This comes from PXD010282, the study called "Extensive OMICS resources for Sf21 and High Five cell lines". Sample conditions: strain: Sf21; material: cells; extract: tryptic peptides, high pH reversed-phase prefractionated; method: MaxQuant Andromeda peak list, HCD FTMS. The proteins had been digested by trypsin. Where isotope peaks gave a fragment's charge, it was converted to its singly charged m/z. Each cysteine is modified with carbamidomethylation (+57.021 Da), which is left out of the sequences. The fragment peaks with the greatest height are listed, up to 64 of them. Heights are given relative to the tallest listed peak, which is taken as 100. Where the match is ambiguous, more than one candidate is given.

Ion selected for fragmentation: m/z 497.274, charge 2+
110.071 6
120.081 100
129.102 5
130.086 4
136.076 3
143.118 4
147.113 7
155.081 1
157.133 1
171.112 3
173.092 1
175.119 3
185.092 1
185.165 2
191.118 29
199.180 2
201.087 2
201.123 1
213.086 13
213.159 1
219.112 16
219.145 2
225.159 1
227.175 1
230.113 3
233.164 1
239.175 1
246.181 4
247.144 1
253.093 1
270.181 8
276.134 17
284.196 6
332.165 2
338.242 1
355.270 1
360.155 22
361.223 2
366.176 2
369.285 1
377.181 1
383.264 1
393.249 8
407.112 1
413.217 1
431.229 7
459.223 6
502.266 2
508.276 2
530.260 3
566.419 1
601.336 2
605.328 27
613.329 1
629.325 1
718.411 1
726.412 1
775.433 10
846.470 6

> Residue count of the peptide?
Number of residues: 9.

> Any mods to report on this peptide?
No, none.

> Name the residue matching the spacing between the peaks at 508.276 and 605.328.
The distance between the peaks is 97.052, which fits the residue mass of proline (P), 97.053.

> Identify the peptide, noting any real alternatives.
FAGLPDFVK, 99%

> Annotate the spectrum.
147.113  y1 +K
246.181  y2 +V
393.249  y3 +F
508.276  y4 +D
605.328  y5 +P
718.411  y6 +L
775.433  y7 +G
846.470  y8 +A
219.112  b2 +FA
276.134  b3 +G
129.102  y1-H2O
130.086  y1-NH3
191.118  a2
143.118  GL-CO internal
171.112  GL internal
185.092  PD-CO internal
213.086  PD internal
247.144  FV internal
360.155  PDF internal
459.223  PDFV internal
120.081  F immonium

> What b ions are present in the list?
b2 and b3.

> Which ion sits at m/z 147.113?
The ion y1 accounts for m/z 147.113: the last residue (K), charge 1+.

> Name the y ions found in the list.
y1, y2, y3, y4, y5, y6, y7 and y8.

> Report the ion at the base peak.
That's F immonium at m/z 120.081, in other words the immonium ion of phenylalanine.